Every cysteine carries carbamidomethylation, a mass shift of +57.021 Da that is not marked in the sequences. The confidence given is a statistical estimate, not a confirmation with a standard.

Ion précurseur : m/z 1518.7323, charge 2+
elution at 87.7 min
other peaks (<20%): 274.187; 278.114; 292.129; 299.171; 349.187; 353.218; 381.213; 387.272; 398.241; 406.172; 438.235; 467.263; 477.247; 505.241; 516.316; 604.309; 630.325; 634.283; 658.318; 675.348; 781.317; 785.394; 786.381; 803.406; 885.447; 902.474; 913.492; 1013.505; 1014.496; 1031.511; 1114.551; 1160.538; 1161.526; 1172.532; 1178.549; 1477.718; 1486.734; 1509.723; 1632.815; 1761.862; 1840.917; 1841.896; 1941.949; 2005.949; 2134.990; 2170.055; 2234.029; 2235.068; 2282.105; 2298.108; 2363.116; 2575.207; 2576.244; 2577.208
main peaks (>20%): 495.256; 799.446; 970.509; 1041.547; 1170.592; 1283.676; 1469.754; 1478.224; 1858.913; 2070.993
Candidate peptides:
1. QGIVGGYQVEM(+15.99)PEYWLEAGNPWEIVR - high
Modified residues: oxidation on M11 | Calculated mass: 3035.4487 Da | Bond coverage: 19 of 25 | Protein's organism: Entamoeba histolytica | Observed mass: 3035.450 Da
Peaks accounted for: y2 274.19; GGY internal 278.11; YQ internal 292.13; b3 299.17; b4-NH3 381.21; y3 387.27; b4 398.24; GGYQ internal 406.17; b5-NH3 438.24; b6-NH3 495.26; y4 516.32; b7-NH3 658.32; b7 675.35; b8-H2O 785.39; b8-NH3 786.38; y6 799.45; b8 803.41; b9-NH3 885.45; b9 902.47; y7 913.49; y8 970.51; b10-H2O 1013.51; b10-NH3 1014.50; b10 1031.51; y9 1041.55; b11-CH4SO 1114.55; b11-H2O 1160.54; b11-NH3 1161.53; y10 1170.59; b11 1178.55; y11 1283.68; y12 1469.75; precursor-CH4SO^2 1486.73; precursor-H2O^2 1509.72; y13 1632.82; y14 1761.86; y15-H2O 1840.92; y15-NH3 1841.90; y15 1858.91; y16-CH4SO 1941.95; y16 2005.95; y17-CH4SO 2070.99; y17 2134.99; y18-CH4SO 2170.06; y19-CH4SO 2298.11

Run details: Derived from Entamoeba histolytica HM-1:IMSS. The sample: strain: HM-1:IMSS; material: trophozoites; genotype: empty vector (pEhEx-HA mock); treatment: DSP crosslinking; medium: BIS medium; extract: anti-HA co-immunoprecipitation eluate. Proteolysis: trypsin. Instrument = Orbitrap Fusion Lumos.